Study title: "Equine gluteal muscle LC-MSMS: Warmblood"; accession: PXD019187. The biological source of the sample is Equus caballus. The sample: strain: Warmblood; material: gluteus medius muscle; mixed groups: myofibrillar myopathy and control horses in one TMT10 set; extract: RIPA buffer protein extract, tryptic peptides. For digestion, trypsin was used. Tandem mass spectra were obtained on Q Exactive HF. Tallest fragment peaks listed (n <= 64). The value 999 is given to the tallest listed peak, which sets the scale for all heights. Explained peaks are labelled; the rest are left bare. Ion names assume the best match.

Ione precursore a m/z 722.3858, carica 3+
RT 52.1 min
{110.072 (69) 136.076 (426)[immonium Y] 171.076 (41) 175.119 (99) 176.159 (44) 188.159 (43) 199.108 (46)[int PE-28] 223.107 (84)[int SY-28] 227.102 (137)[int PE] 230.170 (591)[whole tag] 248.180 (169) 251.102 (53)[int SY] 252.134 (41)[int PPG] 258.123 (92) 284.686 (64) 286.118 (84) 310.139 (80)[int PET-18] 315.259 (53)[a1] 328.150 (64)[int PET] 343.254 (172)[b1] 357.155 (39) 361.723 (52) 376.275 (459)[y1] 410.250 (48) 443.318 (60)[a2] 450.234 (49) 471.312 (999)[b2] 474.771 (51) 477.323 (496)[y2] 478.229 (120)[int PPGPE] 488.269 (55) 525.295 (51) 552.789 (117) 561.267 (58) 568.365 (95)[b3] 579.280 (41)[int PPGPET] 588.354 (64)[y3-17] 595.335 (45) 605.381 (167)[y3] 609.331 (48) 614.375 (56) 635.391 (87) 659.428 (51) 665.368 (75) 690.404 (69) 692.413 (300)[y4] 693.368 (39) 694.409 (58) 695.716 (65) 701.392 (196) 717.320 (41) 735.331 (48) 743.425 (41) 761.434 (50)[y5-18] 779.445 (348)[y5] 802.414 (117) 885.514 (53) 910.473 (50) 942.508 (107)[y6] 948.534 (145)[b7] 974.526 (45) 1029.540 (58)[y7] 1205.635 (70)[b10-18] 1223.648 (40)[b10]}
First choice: [+229.1629]-LQPPGPETSSYSSQTK[+229.1629] (secure, 99%)
Modifications: a TMT 6/10/11-plex tag on the N-terminus and a TMT 6/10/11-plex tag on K16
Molecular formula: C89[13C]8H155N21[15N]2O32
Precursor error: -2.9 ppm
Explained intensity: 69%
Cleavages seen: 11 of 15
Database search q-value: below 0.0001
Precursor neutral mass: 2164.136 Da
Order taken from the database: P4-E7, T8-S9